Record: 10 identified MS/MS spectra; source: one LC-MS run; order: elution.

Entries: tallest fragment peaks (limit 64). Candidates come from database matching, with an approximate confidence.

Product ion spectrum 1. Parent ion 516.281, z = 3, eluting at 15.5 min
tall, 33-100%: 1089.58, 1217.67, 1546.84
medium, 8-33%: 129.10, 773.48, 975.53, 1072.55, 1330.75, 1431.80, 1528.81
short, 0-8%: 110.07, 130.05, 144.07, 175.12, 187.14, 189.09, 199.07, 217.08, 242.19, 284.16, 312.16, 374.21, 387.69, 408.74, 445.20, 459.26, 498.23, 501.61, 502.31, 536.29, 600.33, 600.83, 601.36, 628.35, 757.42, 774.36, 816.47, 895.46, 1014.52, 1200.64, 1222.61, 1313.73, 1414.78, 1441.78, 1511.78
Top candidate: DTIKNSDKNVRTR (99%)
Calculated mass: 1545.8223 Da
Organism: Homo sapiens
Assigned peaks: 175.12 -> y1; 189.09 -> a2; 199.07 -> b2-H2O; 217.08 -> b2; 242.19 -> internal IK; 312.16 -> b3-H2O; 445.20 -> internal KNSD; 536.29 -> y9-H2O++; 600.33 -> y10-H2O++; 600.83 -> y10-NH3++; 628.35 -> y5-NH3; 773.48 -> y6; 774.36 -> b7; 975.53 -> y8; 1072.55 -> y9-NH3; 1089.58 -> y9; 1200.64 -> y10-NH3; 1217.67 -> y10; 1313.73 -> y11-NH3; 1330.75 -> y11; 1414.78 -> y12-NH3; 1431.80 -> y12; 1546.84 -> p

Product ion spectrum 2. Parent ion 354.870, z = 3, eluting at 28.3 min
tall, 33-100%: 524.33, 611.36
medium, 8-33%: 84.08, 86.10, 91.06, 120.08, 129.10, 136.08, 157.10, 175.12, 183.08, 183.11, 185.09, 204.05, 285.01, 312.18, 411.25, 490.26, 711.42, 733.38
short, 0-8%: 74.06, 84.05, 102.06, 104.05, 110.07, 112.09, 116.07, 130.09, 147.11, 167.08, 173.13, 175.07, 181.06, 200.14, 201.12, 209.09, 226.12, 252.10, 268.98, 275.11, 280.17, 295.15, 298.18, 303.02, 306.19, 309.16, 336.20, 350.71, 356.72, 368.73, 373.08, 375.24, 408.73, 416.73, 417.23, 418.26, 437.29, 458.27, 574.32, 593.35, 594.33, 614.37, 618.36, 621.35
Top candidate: FVNKDQIAK (90%)
Calculated mass: 1061.5869 Da
Organism: Homo sapiens
Assigned peaks: 74.06 -> y1++; 84.05 -> imm. Q-NH3; 84.08 -> imm. K-NH3; 86.10 -> imm. L/I; 120.08 -> imm. F; 129.10 -> y1-H2O; 130.09 -> y1-NH3; 147.11 -> y1; 200.14 -> y2-H2O; 201.12 -> y2-NH3; 408.73 -> y7++; 458.27 -> y8++; 574.32 -> y5
Probable second peptide in the scan: EVVDKDSIR [z=3] - 175.12 -> y1; 375.24 -> y3; 490.26 -> y4; 618.36 -> y5; 733.38 -> y6

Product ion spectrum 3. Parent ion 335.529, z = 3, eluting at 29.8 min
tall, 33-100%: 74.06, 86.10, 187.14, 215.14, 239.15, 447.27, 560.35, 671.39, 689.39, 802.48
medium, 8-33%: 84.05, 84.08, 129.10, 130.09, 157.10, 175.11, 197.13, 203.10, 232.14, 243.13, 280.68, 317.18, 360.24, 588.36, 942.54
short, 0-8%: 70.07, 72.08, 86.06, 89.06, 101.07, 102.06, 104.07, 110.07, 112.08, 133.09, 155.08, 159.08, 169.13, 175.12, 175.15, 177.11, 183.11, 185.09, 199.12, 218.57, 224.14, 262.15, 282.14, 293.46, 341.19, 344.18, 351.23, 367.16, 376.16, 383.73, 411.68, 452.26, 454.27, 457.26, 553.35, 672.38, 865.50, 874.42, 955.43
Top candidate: TTIEISKGR (99%)
Calculated mass: 1003.5662 Da
Organism: Homo sapiens
Assigned peaks: 74.06 -> a1; 84.05 -> imm. E-H2O; 84.08 -> imm. K-NH3; 86.10 -> imm. L/I; 102.06 -> imm. E; 175.11 -> a2; 175.12 -> y1; 185.09 -> b2-H2O; 187.14 -> internal TI-CO; 197.13 -> internal TI-H2O; 203.10 -> b2; 215.14 -> internal TI; 224.14 -> y4++; 232.14 -> y2; 243.13 -> internal IE; 280.68 -> y5++; 344.18 -> internal TIE; 360.24 -> y3; 447.27 -> y4; 452.26 -> y8++; 560.35 -> y5; 671.39 -> y6-H2O; 689.39 -> y6; 802.48 -> y7

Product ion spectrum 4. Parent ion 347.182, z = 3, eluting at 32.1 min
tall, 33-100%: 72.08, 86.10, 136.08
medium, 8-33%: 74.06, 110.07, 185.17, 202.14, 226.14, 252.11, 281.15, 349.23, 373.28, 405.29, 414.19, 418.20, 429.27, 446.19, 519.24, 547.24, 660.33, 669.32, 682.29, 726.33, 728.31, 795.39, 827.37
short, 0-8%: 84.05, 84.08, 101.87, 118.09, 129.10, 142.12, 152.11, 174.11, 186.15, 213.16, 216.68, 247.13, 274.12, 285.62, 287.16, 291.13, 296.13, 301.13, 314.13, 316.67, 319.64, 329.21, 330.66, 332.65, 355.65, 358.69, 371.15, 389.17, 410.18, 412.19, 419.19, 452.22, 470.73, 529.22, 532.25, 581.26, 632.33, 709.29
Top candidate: VLTGHNHYV (99%)
Calculated mass: 1038.5247 Da
Organism: Homo sapiens
Assigned peaks: 72.08 -> imm. V; 74.06 -> imm. T; 86.10 -> imm. L/I; 110.07 -> imm. H; 118.09 -> y1; 136.08 -> imm. Y; 185.17 -> a2; 213.16 -> b2; 252.11 -> internal HN; 281.15 -> y2; 296.13 -> internal TGH; 301.13 -> internal HY; 389.17 -> internal HNH; 410.18 -> internal TGHN; 414.19 -> y7++; 418.20 -> y3; 446.19 -> internal GHNH; 470.73 -> y8++; 532.25 -> y4; 669.32 -> y5; 709.29 -> y6-NH3; 726.33 -> y6; 827.37 -> y7

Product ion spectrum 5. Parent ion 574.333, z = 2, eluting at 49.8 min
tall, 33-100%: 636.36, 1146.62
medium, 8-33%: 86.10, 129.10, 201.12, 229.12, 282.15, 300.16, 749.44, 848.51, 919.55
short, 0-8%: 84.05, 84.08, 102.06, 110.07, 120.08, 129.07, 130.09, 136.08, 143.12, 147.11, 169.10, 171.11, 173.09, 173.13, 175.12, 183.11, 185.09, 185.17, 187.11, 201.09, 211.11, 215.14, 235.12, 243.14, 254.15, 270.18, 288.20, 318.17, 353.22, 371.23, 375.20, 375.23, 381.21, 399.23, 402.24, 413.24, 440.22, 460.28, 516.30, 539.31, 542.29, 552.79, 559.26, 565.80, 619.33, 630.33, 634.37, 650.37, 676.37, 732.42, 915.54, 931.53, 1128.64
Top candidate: EVAVLPHNIR (99%)
Calculated mass: 1146.6509 Da
Organism: Homo sapiens
Assigned peaks: 84.05 -> imm. E-H2O; 86.10 -> imm. L/I; 102.06 -> a1; 110.07 -> imm. H; 143.12 -> internal VA-CO; 171.11 -> internal VA; 175.12 -> y1; 201.12 -> a2; 211.11 -> b2-H2O; 229.12 -> b2; 235.12 -> internal PH; 270.18 -> internal VAV; 282.15 -> b3-H2O; 288.20 -> y2; 300.16 -> b3; 371.23 -> a4; 375.23 -> y6++; 381.21 -> b4-H2O; 399.23 -> b4; 402.24 -> y3; 460.28 -> y8++; 539.31 -> y4; 619.33 -> y5-NH3; 636.36 -> y5; 732.42 -> y6-NH3; 749.44 -> y6; 848.51 -> y7; 919.55 -> y8

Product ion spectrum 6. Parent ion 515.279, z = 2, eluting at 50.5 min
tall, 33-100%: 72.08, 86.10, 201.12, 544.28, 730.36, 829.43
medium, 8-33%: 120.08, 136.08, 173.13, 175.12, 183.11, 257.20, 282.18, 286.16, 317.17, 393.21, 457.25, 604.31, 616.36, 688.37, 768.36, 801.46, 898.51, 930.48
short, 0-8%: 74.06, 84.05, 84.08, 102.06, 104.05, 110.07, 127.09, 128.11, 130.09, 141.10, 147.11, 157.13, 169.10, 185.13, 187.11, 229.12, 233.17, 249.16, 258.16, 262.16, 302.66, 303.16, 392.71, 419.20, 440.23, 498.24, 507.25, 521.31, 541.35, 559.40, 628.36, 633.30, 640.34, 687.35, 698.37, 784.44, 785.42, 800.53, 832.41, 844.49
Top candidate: VTVWSPQGR (99%)
Calculated mass: 1028.5403 Da
Organism: Homo sapiens
Assigned peaks: 74.06 -> imm. T; 84.05 -> imm. Q-NH3; 173.13 -> a2; 175.12 -> y1; 183.11 -> b2-H2O; 201.12 -> b2; 258.16 -> internal VW-CO; 282.18 -> b3-H2O; 286.16 -> internal VW; 440.23 -> y4-NH3; 457.25 -> y4; 544.28 -> y5; 730.36 -> y6; 829.43 -> y7; 930.48 -> y8

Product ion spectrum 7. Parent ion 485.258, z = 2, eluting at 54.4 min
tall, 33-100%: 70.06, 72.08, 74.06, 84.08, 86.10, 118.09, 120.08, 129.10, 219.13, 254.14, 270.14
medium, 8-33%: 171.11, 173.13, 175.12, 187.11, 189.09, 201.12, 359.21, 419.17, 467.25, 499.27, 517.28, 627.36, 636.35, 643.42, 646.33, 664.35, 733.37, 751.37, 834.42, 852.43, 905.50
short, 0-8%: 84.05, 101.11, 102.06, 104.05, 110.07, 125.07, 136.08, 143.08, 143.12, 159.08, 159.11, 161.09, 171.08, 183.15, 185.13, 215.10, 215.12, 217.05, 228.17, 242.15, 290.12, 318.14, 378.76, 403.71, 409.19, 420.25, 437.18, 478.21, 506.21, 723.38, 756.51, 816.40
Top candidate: KVMGTFSTV (99%)
Calculated mass: 968.5001 Da
Organism: Homo sapiens
Assigned peaks: 72.08 -> imm. V; 74.06 -> imm. T; 84.08 -> imm. K-NH3; 101.11 -> a1; 104.05 -> imm. M; 118.09 -> y1; 120.08 -> imm. F; 159.08 -> internal GT; 161.09 -> internal ST-CO; 171.08 -> internal ST-H2O; 189.09 -> internal ST; 201.12 -> y2-H2O; 219.13 -> y2; 228.17 -> b2; 290.12 -> internal MGT; 359.21 -> b3; 437.18 -> internal MGTF; 499.27 -> b5-H2O; 517.28 -> b5; 636.35 -> a6; 646.33 -> b6-H2O; 664.35 -> b6; 723.38 -> a7; 733.37 -> b7-H2O; 751.37 -> b7; 834.42 -> b8-H2O; 852.43 -> b8

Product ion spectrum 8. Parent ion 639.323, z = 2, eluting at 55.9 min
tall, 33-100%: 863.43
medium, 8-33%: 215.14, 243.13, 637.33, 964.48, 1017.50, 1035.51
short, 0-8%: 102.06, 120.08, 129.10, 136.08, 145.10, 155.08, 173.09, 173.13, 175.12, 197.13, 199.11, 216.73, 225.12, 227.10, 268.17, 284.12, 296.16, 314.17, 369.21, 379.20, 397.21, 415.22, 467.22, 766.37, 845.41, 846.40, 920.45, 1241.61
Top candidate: ELATPEGIYER (99%)
Calculated mass: 1276.6299 Da
Organism: Homo sapiens
Assigned peaks: 102.06 -> a1; 136.08 -> imm. Y; 145.10 -> internal AT-CO; 155.08 -> internal AT-H2O; 173.09 -> internal AT; 175.12 -> y1; 199.11 -> internal TP; 215.14 -> a2; 225.12 -> b2-H2O; 227.10 -> internal PE; 243.13 -> b2; 284.12 -> internal PEG; 296.16 -> b3-H2O; 314.17 -> b3; 397.21 -> b4-H2O; 415.22 -> b4; 467.22 -> y3; 637.33 -> y5; 766.37 -> y6; 845.41 -> y7-H2O; 846.40 -> y7-NH3; 863.43 -> y7; 964.48 -> y8; 1017.50 -> y9-H2O; 1035.51 -> y9

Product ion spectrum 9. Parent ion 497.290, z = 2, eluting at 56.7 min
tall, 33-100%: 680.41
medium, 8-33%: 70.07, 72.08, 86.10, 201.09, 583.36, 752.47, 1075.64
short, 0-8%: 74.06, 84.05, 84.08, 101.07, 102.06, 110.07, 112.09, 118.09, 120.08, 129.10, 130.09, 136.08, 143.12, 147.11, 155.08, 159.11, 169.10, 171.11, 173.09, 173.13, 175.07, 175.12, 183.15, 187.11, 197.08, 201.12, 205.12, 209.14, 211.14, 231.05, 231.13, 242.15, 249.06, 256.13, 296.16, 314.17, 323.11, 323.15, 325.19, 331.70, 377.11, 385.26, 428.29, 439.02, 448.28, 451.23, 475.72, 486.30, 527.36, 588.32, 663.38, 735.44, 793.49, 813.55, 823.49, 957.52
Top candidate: AELPPTPLR (99%)
Calculated mass: 992.5655 Da
Organism: Homo sapiens
Assigned peaks: 70.07 -> imm. P; 74.06 -> imm. T; 84.05 -> imm. E-H2O; 86.10 -> imm. L/I; 102.06 -> imm. E; 112.09 -> imm. R-NH3; 173.09 -> a2; 175.12 -> y1; 183.15 -> internal LP-CO; 201.09 -> b2; 211.14 -> internal LP; 296.16 -> b3-H2O; 314.17 -> b3; 331.70 -> y6-H2O++; 385.26 -> y3; 486.30 -> y4; 583.36 -> y5; 663.38 -> y6-NH3; 680.41 -> y6; 793.49 -> y7

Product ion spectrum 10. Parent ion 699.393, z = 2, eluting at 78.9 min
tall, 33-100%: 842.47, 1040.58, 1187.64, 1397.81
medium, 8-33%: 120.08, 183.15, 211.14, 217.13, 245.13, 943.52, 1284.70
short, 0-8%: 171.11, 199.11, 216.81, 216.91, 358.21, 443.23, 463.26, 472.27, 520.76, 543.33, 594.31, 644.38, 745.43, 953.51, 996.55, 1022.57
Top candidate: IPFPTPTTPLTGR (99%)
Calculated mass: 1396.7715 Da
Organism: Homo sapiens
Assigned peaks: 120.08 -> imm. F; 171.11 -> internal PT-CO; 183.15 -> a2; 199.11 -> internal PT; 211.14 -> b2; 217.13 -> internal PF-CO; 245.13 -> internal PF; 358.21 -> b3; 443.23 -> internal PFPT; 463.26 -> y9-H2O++; 472.27 -> y9++; 543.33 -> y5; 644.38 -> y6; 745.43 -> y7; 842.47 -> y8; 943.52 -> y9; 1022.57 -> y10-H2O; 1040.58 -> y10; 1187.64 -> y11; 1284.70 -> y12

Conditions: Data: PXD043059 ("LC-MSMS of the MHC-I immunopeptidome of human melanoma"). The sample originates from Homo sapiens. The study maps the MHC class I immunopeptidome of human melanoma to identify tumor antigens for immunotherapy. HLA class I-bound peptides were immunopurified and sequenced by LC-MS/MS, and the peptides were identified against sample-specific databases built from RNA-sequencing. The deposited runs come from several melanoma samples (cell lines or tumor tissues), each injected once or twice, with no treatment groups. Sample conditions: extract: MHC class I immunoprecipitated peptides. The spectra come from peptides that were not subjected to protease digestion. MS/MS acquired on orbitrap.